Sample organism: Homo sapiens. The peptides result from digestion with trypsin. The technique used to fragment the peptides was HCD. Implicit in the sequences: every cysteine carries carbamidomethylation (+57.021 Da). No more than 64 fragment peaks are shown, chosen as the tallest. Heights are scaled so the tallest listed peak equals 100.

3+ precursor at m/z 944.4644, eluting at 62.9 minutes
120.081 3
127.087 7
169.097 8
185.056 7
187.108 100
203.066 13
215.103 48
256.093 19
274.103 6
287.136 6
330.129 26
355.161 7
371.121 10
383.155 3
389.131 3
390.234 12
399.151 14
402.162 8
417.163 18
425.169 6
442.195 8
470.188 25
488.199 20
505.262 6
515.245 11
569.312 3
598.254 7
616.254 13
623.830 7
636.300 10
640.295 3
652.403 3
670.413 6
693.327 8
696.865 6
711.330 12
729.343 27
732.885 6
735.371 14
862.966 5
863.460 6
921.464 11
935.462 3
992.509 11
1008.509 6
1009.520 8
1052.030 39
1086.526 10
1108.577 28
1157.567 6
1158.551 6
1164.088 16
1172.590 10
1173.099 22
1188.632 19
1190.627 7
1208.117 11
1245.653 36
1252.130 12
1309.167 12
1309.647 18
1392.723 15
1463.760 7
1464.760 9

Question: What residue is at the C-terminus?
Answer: It is lysine (K).

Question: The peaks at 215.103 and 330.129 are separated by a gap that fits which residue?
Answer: Difference 115.026, in line with aspartate (D) (residue mass 115.027).

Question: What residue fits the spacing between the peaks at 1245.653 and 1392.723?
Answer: Here the gap is 147.070, a match for phenylalanine (F) with its residue mass of 147.068.

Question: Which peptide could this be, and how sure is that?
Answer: DVDSAQLSEYFLAFGPVASVVMDKDK
Estimated probability: 0.99

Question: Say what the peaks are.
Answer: 187.108 -> a2 | 215.103 -> b2 | 1052.030 -> y19++ | 1245.653 -> y12 | 1108.577 -> y20++ | 729.343 -> b7 | 330.129 -> b3 | 470.188 -> b5-H2O | 1173.099 -> y21++ isotope | 488.199 -> b5 | 256.093 -> internal DSA-H2O | 1188.632 -> y11 | 417.163 -> b4 | 1164.088 -> y21-NH3++ | 1392.723 -> y13 | 399.151 -> b4-H2O | 735.371 -> y6 | 616.254 -> b6 | 203.066 -> internal DS | 390.234 -> y3 | 711.330 -> b7-H2O | 1208.117 -> y22++ | 992.509 -> y9 | 921.464 -> y8 | 1172.590 -> y21++ | 636.300 -> y5 | 1464.760 -> y14 isotope | 402.162 -> internal DSAQ | 598.254 -> b6-H2O | 185.056 -> internal DS-H2O | 1463.760 -> y14 | 1008.509 -> y18++ | 287.136 -> internal SAQ | 505.262 -> y4 | 696.865 -> y13++ | 274.103 -> internal DSA | 120.081 -> immonium F

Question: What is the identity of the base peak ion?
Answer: m/z 187.108 = a2; the first 2 residues (DV), charge 1+, minus CO.

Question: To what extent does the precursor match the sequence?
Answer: Theory gives m/z 944.4651; the error is then -0.8 ppm.

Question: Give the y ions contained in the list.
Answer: y3, y4, y5, y6, y8, y9, y11, y12, y13, y14, y18, y19, y20, y21 and y22.

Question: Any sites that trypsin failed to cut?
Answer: The missed-cleavage count is 1, with no cut after K24.